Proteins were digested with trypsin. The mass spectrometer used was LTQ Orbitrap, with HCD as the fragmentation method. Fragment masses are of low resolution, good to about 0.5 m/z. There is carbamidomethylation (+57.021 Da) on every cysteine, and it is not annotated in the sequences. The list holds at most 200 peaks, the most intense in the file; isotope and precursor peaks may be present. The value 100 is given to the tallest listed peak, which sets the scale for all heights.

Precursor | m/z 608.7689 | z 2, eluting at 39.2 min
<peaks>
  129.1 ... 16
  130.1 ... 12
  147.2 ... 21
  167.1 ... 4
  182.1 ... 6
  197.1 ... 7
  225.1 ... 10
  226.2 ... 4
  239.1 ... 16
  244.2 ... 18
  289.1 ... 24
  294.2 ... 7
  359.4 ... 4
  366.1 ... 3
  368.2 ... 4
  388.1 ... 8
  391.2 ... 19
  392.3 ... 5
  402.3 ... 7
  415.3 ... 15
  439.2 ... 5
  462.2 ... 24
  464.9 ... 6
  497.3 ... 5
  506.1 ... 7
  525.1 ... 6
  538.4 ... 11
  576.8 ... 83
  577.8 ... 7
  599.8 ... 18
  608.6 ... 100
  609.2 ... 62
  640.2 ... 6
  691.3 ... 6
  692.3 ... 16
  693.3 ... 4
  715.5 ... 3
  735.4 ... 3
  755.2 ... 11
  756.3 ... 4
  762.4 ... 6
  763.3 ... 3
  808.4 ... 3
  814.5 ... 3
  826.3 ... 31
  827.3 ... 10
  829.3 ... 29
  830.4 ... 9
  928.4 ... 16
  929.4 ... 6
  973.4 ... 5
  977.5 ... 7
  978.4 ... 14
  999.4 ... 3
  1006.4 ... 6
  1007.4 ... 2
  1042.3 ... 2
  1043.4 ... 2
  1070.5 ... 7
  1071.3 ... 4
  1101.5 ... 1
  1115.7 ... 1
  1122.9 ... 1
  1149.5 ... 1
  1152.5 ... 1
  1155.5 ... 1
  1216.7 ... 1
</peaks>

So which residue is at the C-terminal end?
Lysine [K].

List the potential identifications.
- [Delta:H(2)C(2)]-DM[Oxidation]VHDDAPFK | 85%
- another sequence or form | 15%

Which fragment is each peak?
147.2: y1
294.2: y2
391.2: y3
462.2: y4
692.3: y6
829.3: y7
415.3: y7++
928.4: y8
464.9: y8++
538.4: y9++
289.1: b2
388.1: b3
525.1: b4
640.2: b5
755.2: b6
826.3: b7
1070.5: b9
129.1: y1-H2O
808.4: b7-H2O
497.3: a4
599.8: precursor-H2O++
392.3: y3 13C
693.3: y6 13C
756.3: b6 13C
827.3: b7 13C
830.4: y7 13C
929.4: y8 13C
1071.3: b9 13C

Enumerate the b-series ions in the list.
b2, b3, b4, b5, b6, b7 and b9.

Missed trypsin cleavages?
No missed sites.

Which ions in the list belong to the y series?
y1, y2, y3, y4, y6, y7, y8 and y9.